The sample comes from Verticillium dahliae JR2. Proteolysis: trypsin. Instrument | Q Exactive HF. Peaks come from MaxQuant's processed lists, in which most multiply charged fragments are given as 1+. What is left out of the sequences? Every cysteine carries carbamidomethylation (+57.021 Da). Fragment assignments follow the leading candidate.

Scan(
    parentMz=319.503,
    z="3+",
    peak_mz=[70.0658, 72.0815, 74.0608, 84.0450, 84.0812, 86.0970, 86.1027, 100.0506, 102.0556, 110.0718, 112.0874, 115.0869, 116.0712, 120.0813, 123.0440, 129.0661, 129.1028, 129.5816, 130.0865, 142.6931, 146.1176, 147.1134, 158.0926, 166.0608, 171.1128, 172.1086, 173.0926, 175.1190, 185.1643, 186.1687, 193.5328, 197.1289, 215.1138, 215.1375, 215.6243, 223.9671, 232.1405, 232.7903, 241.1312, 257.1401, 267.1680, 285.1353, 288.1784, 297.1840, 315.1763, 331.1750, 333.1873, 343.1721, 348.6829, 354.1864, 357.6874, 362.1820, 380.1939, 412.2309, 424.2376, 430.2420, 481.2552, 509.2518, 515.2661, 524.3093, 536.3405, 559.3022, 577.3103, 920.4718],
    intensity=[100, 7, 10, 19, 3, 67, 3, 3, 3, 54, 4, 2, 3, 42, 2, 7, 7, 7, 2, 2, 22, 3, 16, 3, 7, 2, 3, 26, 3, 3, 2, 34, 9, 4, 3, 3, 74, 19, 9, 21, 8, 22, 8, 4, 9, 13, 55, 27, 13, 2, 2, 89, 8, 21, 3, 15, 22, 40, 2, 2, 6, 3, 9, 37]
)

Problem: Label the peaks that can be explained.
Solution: 70.0658 immonium P, 74.0608 immonium T, 84.0450 immonium E-H2O, 86.0970 immonium L/I, 102.0556 a1, 110.0718 immonium H, 112.0874 immonium R-NH3, 120.0813 immonium F, 158.0926 y1-NH3, 175.1190 y1, 215.1138 y2-NH3, 215.1375 a2, 215.6243 y4++, 232.1405 y2, 257.1401 internal HF-CO, 285.1353 internal HF, 315.1763 y3-H2O, 333.1873 y3, 348.6829 y6-H2O++, 357.6874 y6++, 362.1820 b3-H2O, 380.1939 b3, 412.2309 y4-H2O, 430.2420 y4, 509.2518 b4-H2O, 559.3022 y5-H2O, 577.3103 y5

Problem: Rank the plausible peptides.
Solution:
- EIHFPTGR: 99%

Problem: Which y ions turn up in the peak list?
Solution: y1, y2, y3, y4, y5 and y6.

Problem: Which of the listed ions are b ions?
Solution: b3.